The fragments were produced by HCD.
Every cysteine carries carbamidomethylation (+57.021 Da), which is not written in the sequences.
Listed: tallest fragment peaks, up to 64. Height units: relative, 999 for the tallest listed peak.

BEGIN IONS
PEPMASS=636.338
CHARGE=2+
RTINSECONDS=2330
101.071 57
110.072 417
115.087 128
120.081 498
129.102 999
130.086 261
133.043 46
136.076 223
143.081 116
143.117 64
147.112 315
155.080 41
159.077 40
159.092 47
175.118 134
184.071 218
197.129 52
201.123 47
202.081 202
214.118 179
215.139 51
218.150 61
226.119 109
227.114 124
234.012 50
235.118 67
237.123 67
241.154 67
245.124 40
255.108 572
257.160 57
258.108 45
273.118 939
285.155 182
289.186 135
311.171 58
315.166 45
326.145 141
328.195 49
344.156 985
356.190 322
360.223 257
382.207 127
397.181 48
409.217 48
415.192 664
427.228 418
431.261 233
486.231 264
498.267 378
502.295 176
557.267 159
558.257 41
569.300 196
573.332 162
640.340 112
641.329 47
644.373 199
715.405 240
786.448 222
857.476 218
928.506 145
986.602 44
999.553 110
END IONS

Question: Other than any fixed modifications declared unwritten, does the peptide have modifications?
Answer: Yes, namely carbamylation on the N-terminus.

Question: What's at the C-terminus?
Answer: Lysine (K)

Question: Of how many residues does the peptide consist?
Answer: 16 residues in total.

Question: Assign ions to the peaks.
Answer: 129.102: y1-H2O, 344.156: b4, 273.118: b3, 415.192: b5, 255.108: b3-H2O, 147.112: y1, 486.231: b6, 130.086: y1-NH3, 360.223: y4, 715.405: y9, 431.261: y5, 786.448: y10, 857.476: y11, 184.071: b2-H2O, 202.081: b2, 644.373: y8, 285.155: int(AAAA), 214.118: int(AAA), 502.295: y6, 573.332: y7, 557.267: b7, 928.506: y12, 326.145: b4-H2O, 289.186: y3, 115.087: int(AA-CO), 143.081: int(AA), 999.553: y13, 218.150: y2, 397.181: b5-H2O, 201.123: y2-NH3, 245.124: a3, 159.077: int(SA)

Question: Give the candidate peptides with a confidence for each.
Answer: [Carbamyl]-ASAAAAAAAAAAAAAK
ID confidence: 0.99

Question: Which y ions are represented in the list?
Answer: y1, y2, y3, y4, y5, y6, y7, y8, y9, y10, y11, y12 and y13.